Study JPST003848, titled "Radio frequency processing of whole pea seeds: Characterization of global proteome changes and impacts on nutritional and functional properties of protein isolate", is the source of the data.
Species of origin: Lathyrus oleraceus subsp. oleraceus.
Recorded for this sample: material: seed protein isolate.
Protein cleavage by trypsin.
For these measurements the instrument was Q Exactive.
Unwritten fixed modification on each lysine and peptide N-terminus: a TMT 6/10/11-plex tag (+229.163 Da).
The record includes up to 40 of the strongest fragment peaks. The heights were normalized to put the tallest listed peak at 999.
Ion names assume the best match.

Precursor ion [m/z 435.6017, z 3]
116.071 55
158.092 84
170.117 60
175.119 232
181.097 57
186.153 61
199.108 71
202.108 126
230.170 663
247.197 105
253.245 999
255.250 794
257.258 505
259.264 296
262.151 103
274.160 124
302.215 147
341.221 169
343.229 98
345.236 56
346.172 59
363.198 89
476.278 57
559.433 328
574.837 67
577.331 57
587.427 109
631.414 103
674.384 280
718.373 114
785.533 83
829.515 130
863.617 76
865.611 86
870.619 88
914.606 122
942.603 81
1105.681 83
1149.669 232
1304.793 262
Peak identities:
175.119	y1 +R
718.373	y6
587.427	b1 +K
914.606	b4 +P[Oxidation]TI
158.092	y1-17
559.433	a1
1304.793	precursor
230.170	intact tag
First choice: KP[Oxidation]TITDR (speculative)
Precursor neutral mass: 1303.783 Da